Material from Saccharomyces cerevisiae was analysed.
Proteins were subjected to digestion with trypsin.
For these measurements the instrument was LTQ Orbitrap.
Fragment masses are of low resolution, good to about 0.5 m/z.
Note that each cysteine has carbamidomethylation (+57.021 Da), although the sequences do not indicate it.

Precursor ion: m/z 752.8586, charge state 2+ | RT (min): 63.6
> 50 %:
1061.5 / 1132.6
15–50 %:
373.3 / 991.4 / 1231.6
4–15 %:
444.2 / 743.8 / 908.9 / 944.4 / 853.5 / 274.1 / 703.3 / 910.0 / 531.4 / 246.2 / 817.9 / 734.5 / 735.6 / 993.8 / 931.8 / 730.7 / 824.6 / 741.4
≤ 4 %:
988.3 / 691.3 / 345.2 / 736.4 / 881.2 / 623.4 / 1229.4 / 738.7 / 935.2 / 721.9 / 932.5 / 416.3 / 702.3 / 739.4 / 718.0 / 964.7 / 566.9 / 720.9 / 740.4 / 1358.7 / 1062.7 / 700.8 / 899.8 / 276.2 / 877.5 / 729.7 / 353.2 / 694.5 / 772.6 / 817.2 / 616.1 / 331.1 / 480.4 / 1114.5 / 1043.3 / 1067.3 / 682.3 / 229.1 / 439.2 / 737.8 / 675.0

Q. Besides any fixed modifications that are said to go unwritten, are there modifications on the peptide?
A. No reportable modification.

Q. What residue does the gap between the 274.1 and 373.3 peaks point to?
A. Gap: 99.2 | Match: valine (V) | Residue mass: 99.1

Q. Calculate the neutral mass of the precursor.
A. Evaluating 2 × (m/z − 1.00728) gives 1503.703 Da.

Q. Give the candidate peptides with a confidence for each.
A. CLVAPSEGPNGFEK
Confidence: 99%

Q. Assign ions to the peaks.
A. 246.2 = a2 | 274.1 = b2 | 345.2 = a3 | 373.3 = b3 | 416.3 = a4 | 444.2 = b4 | 531.4 = y10 2+ | 691.3 = y6 | 743.8 = parent-H2O 2+ | 1061.5 = y10 | 1132.6 = y11 | 1231.6 = y12